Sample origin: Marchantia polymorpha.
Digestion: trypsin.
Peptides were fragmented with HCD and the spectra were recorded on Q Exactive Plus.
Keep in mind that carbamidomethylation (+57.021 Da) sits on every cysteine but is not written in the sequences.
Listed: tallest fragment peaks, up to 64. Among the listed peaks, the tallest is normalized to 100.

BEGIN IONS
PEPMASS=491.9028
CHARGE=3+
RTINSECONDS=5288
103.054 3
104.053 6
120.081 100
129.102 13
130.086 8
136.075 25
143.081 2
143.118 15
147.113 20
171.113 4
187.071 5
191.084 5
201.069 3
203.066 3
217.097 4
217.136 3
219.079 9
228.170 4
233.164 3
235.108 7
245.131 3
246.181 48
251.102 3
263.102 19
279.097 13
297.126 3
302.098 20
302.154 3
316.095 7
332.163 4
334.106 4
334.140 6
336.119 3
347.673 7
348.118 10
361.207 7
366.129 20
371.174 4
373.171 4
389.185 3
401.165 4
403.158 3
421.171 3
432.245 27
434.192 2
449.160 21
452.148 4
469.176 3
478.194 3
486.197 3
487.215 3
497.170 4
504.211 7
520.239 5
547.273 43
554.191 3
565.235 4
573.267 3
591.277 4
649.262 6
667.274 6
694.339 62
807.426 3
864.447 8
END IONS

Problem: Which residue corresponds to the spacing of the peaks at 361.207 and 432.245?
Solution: Difference 71.038, in line with alanine (A) (residue mass 71.037).

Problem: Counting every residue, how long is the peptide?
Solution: 13 residues in total.

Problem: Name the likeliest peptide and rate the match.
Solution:
  YDSMLGIFDADVK, 0.99

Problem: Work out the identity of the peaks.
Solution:
imm(M) 104.053
imm(F) 120.081
y1-H2O 129.102
y1-NH3 130.086
imm(Y) 136.075
internal LG-CO 143.118
y1 147.113
internal LG 171.113
internal DA 187.071
internal SM-CO 191.084
internal SM-H2O 201.069
internal DS 203.066
internal ML-CO 217.136
internal SM 219.079
y2-H2O 228.170
internal FD-CO 235.108
internal ML 245.131
y2 246.181
a2 251.102
internal FD 263.102
b2 279.097
internal DAD 302.098
internal MLG 302.154
internal DSM-H2O 316.095
internal SML 332.163
internal DSM 334.106
internal FDA 334.140
y6(2+) 347.673
b3-H2O 348.118
y3 361.207
b3 366.129
internal SMLG 389.185
internal DADV 401.165
y4 432.245
a4 469.176
b4 497.170
y5 547.273
b6-H2O 649.262
b6 667.274
y6 694.339
y7 807.426
y8 864.447